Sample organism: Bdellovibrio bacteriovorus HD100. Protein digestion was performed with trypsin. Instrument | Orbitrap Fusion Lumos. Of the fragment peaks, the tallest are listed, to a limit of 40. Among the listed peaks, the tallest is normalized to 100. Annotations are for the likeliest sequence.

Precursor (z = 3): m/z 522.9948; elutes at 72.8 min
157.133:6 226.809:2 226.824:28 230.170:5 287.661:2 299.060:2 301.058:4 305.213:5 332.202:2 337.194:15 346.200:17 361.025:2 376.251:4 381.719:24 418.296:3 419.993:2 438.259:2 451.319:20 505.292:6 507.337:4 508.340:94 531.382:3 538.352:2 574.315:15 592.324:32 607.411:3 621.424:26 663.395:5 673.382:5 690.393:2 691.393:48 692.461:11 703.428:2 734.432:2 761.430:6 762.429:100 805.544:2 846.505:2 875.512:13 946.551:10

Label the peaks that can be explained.
whole tag at 305.213; b1+ at 376.251; y1+ at 451.319; b2+ at 505.292; y2+ at 508.340; b3-H2O+ at 574.315; b3+ at 592.324; y3+ at 621.424; a4+ at 663.395; b4-H2O+ at 673.382; b4+ at 691.393; y4+ at 692.461; a5+ at 734.432; b5+ at 762.429; y5+ at 805.544; b6+ at 875.512; b7+ at 946.551

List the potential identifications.
* (+304.21)-AESVALALGK(+304.21)	high, 99%